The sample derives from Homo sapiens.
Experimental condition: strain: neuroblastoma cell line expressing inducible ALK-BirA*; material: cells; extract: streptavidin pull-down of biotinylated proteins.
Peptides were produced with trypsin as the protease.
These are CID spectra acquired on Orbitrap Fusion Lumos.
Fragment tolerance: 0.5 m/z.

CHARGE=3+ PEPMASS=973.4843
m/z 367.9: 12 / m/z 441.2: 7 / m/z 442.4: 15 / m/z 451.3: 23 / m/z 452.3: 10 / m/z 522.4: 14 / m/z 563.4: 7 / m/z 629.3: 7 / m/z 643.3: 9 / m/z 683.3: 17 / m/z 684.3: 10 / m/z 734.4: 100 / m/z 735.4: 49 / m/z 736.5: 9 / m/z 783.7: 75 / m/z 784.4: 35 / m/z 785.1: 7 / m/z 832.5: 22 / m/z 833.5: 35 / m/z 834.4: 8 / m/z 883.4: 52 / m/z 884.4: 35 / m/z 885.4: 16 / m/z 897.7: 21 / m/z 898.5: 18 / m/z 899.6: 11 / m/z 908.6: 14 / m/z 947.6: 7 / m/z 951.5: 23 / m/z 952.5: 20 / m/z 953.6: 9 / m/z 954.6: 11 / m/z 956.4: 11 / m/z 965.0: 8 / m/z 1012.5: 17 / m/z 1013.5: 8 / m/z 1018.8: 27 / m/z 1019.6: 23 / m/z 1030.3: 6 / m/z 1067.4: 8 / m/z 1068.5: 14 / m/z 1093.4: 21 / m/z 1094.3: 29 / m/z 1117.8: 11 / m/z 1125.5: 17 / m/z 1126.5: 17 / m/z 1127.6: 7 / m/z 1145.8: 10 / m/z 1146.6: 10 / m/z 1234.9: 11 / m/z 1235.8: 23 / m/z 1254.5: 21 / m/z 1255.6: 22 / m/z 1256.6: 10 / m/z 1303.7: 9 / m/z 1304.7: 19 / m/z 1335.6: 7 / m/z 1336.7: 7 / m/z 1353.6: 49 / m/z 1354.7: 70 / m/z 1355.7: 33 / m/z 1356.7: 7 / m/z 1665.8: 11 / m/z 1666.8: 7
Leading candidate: LEGDLTGPSVGVEVPDVELEC[Methylthio]PDAK[TMTpro]
Conf.: high
Modified residues: methylthio (MMTS) blocking on C21 and a TMTpro tag on K25
Formula: C119[13C]7H205N27[15N]2O45S2
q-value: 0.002
Protein match: Neuroblast differentiation-associated protein AHNAK (AHNAK, Q09666)
Species: Homo sapiens
Neutral mass: 2917.431 Da
Order taken from the database: L1-T6, G7-P8, S9-D16, E18-L19, P22-D23
Interpreted peaks:
* 367.9 = y4(2+)
* 442.4 = y5(2+)
* 451.3 = y1
* 452.3 = y1 iso1
* 522.4 = y2
* 629.3 = b6
* 734.4 = y4
* 735.4 = y4 iso1
* 783.7 = b16(2+)
* 883.4 = y5
* 884.4 = y5 iso1
* 897.7 = y13(2+) or b18(2+)
* 951.5 = b10-H2O
* 1012.5 = y6
* 1013.5 = y6 iso1
* 1018.8 = b20(2+)
* 1068.5 = y17(2+)
* 1093.4 = b21(2+)
* 1125.5 = y7 or b12
* 1145.8 = y19(2+)
* 1234.9 = b24(2+)
* 1254.5 = y8
* 1336.7 = y9-NH3
* 1353.6 = y9 or b14